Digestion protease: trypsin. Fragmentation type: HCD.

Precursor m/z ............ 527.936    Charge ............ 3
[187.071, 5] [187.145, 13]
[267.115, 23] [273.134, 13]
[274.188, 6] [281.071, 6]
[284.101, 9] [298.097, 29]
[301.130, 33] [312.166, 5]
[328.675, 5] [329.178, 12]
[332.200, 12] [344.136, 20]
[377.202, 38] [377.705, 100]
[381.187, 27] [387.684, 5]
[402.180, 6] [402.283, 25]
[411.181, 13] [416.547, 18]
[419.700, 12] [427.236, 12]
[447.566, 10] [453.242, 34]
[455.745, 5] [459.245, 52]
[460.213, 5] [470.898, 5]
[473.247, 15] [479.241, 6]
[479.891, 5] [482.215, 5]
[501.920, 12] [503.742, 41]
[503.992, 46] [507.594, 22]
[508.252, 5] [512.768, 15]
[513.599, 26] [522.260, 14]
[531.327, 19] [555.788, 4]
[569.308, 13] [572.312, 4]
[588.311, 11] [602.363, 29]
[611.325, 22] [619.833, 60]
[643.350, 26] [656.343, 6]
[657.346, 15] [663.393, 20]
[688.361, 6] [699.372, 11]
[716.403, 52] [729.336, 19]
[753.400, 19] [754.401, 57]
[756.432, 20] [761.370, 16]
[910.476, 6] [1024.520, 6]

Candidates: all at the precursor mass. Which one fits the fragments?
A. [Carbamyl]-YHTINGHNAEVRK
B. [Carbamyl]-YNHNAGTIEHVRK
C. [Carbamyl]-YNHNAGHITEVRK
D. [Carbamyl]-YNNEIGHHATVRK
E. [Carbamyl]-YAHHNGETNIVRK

[Carbamyl]-YHTINGHNAEVRK, candidate A. A count of matched b and y ions gives 14 for A, 2 for B, 3 for C, 2 for D and 2 for E.

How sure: near certain, 99%
Peak labels: y11(2+) at 619.833; y12(3+) at 459.245; y6 at 716.403; y5 at 602.363; y3 at 402.283; y11-NH3(2+) at 611.325; b2 at 344.136; y4 at 531.327; b6 at 729.336; y9(2+) at 512.768; p-NH3(3+) at 522.260; y10(2+) at 569.308; y7(2+) at 427.236; y6-NH3 at 699.372; y8 at 910.476; y12(2+) at 688.361; y9 at 1024.520; b8-NH3(2+) at 482.215; y8(2+) at 455.745